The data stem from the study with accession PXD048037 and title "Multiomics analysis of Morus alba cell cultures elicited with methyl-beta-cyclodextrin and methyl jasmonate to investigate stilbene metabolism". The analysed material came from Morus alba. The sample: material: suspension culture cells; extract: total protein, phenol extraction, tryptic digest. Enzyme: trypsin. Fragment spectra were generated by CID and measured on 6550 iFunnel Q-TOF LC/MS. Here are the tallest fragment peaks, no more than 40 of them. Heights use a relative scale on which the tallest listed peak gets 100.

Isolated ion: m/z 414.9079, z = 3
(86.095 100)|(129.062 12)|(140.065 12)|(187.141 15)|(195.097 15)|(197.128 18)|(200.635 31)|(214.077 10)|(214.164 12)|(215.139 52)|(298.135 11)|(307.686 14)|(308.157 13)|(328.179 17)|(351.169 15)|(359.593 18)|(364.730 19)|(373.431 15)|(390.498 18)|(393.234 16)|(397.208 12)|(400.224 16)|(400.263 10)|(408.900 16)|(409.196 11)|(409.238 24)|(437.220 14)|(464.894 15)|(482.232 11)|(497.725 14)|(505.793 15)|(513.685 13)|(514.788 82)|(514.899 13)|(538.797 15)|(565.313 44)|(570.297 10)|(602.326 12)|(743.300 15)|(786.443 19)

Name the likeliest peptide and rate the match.
LTEIALSDPKR
Certainty: 0.98

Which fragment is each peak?
| m/z | ion |
|---|---|
| 400.26 | y3 |
| 200.64 | y3++ |
| 602.33 | y5 |
| 786.44 | y7 |
| 514.79 | y9++ |
| 565.31 | y10++ |
| 215.14 | b2 |
| 505.79 | y9-H2O++ |
| 197.13 | b2-H2O |
| 187.14 | a2 |
| 408.90 | parent-H2O+++ |
| 409.24 | parent-NH3+++ |
| 86.10 | immonium L/I |

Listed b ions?
b2.

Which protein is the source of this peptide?
Putative transcription factor PosF21 (L484_019401, W9SFG5, Morus notabilis), residues 368 to 378.